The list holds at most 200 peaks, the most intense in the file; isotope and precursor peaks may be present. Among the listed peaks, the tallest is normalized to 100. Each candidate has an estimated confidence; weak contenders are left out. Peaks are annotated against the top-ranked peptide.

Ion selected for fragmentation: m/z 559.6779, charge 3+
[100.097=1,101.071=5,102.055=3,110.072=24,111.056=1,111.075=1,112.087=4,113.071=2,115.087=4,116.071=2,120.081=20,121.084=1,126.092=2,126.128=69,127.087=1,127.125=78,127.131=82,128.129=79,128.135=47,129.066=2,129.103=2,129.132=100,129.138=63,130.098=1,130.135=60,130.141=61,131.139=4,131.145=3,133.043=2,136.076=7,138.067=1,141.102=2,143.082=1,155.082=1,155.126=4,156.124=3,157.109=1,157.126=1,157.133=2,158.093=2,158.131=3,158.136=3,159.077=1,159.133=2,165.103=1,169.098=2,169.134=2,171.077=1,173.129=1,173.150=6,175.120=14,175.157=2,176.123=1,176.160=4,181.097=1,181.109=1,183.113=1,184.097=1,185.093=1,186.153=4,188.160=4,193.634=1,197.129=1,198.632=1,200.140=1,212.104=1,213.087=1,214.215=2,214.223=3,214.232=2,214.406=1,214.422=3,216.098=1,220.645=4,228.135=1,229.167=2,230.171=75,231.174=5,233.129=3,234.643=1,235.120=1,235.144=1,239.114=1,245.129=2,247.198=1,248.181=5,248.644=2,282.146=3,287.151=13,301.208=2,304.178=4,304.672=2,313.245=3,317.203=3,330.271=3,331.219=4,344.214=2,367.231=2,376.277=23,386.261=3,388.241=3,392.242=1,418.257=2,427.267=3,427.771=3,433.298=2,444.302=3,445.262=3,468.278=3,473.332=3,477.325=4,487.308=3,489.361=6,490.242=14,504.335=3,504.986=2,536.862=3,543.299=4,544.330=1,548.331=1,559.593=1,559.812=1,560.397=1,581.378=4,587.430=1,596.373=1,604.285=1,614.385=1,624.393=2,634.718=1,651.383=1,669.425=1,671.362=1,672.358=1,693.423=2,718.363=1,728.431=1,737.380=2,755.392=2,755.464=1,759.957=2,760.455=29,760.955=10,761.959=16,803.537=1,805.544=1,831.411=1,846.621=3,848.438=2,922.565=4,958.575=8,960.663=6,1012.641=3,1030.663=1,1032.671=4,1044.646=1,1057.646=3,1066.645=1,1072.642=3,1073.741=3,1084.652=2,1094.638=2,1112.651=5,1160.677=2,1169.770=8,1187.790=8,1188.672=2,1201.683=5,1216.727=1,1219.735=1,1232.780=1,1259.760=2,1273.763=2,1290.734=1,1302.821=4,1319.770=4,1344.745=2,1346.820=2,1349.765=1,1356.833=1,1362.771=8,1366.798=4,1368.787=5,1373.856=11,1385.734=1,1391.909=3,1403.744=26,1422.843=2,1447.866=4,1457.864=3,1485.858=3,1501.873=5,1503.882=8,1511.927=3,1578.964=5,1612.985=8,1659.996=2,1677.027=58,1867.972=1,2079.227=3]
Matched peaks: 376.277 (y1 +K(+229.16)); 489.361 (y2 +L); 846.621 (y3 +K(+229.16)); 960.663 (y4 +N); 1073.741 (y5 +L); 1187.790 (y6 +N); 1302.821 (y7 +D); 1373.856 (y8 +A); 304.178 (b2 +FR); 490.242 (b4 +AD); 604.285 (b5 +N); 831.411 (b7 +LN); 1188.672 (b8 +K(+229.16)); 651.383 (b9^2 +L); 1356.833 (y8-NH3); 287.151 (b2-NH3); 1160.677 (a8); 1677.027 (precursor); 112.087 (R-NH3 immonium); 120.081 (F immonium); 230.171 (intact tag); 126.128 (reporter); 127.125 (reporter); 127.131 (reporter); 128.129 (reporter); 128.135 (reporter); 129.132 (reporter); 129.138 (reporter); 130.135 (reporter); 130.141 (reporter); 131.139 (reporter); 131.145 (reporter); 121.084 (F immonium 13C); 231.174 (intact tag 13C)
Best candidate: FRADNLNK(+229.16)LK(+229.16) 0.99
Elemental formula: C70[13C]8H131N19[15N]2O19; Bonds covered: 8 of 9; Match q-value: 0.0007; Protein: Serine--tRNA ligase, cytoplasmic (SARS1, P49591); Species: Homo sapiens; Stretches of unproven order: F1-R2

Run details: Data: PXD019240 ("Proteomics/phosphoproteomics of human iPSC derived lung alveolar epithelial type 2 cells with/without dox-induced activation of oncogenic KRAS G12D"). The material is from Homo sapiens. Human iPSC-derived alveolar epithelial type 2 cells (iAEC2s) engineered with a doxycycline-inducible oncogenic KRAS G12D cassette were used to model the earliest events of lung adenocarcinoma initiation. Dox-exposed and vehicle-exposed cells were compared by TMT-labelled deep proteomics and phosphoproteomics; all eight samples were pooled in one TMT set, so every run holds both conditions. Sample conditions: strain: iPSC line with NKX2-1 GFP and SFTPC tdTomato reporters; material: iPSC-derived alveolar epithelial type 2 cells; genotype: doxycycline-inducible KRAS G12D in AAVS1; extract: whole proteome; tmt mix: doxycycline vs vehicle. Protease used: trypsin. Instrument | Q Exactive HF-X. Where isotope peaks gave a fragment's charge, it was converted to its singly charged m/z.